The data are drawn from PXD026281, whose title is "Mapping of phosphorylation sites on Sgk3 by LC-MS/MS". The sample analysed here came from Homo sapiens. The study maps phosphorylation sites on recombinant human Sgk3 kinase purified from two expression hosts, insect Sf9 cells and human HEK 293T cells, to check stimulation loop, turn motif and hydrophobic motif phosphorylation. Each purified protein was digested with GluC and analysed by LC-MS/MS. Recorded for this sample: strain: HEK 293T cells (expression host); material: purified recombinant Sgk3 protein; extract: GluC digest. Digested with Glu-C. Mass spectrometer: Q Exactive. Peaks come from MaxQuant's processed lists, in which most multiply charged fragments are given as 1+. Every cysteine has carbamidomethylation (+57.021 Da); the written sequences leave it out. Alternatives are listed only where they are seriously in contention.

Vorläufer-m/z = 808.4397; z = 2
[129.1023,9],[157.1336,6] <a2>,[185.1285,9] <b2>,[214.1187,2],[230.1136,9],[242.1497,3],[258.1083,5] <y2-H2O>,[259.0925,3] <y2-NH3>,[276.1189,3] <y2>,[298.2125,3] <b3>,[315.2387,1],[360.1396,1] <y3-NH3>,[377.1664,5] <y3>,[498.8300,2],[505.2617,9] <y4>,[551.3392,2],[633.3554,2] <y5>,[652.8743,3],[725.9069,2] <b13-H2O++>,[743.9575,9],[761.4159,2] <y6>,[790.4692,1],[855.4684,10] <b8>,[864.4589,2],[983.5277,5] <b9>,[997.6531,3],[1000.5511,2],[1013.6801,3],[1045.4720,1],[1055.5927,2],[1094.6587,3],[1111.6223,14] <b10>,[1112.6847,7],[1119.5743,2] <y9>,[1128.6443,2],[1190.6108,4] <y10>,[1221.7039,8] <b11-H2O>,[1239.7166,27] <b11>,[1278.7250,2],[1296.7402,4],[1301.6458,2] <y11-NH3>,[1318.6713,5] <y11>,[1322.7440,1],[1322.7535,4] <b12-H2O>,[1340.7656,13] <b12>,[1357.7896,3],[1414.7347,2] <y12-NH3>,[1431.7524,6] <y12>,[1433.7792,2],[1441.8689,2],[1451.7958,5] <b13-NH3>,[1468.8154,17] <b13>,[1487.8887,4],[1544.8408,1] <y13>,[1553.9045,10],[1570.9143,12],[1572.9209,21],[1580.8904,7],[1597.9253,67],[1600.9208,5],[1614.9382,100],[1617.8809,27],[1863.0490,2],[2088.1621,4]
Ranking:
1. ALLQASRDQKKTQE [almost certain, 99%]
Monoisotopic mass: 1614.8689 Da | Explained intensity: 34% | Bonds covered: 11 of 13 | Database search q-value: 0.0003 | From protein: Moesin (MSN, P26038) | Measured neutral mass: 1614.865 Da | Order taken from the database: S6-D8